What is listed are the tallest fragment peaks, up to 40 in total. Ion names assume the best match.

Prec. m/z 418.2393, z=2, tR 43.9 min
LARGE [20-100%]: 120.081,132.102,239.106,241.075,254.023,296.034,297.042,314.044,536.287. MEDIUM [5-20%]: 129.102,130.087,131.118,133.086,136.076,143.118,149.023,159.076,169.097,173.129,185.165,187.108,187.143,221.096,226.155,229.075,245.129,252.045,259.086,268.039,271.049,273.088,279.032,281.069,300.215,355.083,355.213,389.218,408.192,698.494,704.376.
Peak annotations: 132.102 is y_1 +L, 226.155 is b_2 +KP, 536.287 is b_4 +FY, 704.376 is b_6 +PA, 355.213 is b_3-H2O, 408.192 is internal-PFY, 120.081 is imm(F), 136.076 is imm(Y)
Possible sequences: {"KPFYPAL": 0.70}
Precursor neutral mass: 834.464 Da

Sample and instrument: Source species: Homo sapiens. Cell lysates (1 mg protein) enriched on multiplexed kinase inhibitor beads, eluted, reduced/alkylated, trypsin digested, C18 desalted; 120-min nanoLC gradient on 25 cm EASY-Spray C18, Orbitrap Exploris 480 DDA HCD. Conditions of this sample: strain: SMS-CTR; material: rhabdomyosarcoma cell line; genotype: HRAS Q61K mutant; extract: multiplexed kinase inhibitor bead enrichment. The peptides come from proteins digested with trypsin. Ions fragmented via HCD.